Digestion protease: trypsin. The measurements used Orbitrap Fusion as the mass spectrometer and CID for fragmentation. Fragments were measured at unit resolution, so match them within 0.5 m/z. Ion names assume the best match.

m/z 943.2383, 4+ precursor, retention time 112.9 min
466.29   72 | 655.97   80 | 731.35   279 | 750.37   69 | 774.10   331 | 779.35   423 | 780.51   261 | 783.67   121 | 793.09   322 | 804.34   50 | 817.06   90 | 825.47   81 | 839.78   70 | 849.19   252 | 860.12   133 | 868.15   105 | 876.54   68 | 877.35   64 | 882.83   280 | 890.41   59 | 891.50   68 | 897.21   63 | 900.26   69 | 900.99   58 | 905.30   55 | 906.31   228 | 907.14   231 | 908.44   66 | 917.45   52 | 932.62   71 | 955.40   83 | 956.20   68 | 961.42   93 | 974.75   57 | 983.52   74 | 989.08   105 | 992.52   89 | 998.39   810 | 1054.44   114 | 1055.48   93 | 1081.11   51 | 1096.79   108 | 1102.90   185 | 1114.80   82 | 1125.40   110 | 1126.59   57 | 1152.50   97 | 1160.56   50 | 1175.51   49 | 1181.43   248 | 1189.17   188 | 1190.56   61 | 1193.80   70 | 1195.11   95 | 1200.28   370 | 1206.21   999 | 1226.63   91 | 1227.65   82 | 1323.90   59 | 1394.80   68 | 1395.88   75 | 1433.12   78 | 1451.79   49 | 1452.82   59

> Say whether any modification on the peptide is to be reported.
Yes, it has a TMT 6/10/11-plex tag on the N-terminus, carbamidomethylation on C5 and a TMT 6/10/11-plex tag on K11.

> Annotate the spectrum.
y3 at 466.29; b14^3 at 731.35; y18^3 at 774.10; y6 at 779.35; y6 isotope at 780.51; b16^3 at 793.09; b5 at 804.34; y19^3 at 817.06; y7-17 at 890.41; b20^3 at 906.31; y7 at 907.14; b6 at 917.45; b21^3 at 955.40; y8 at 1054.44; y8 isotope at 1055.48; y9 at 1125.40; y9 isotope at 1126.59; b8-18 at 1175.51; y10 at 1226.63; y10 isotope at 1227.65; y12 at 1394.80; b10 at 1451.79

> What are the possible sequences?
[TMT6plex]-SLTIC[Carbamidomethyl]LFEEEK[TMT6plex]RPEGQPATAFQPSEYQR (99%)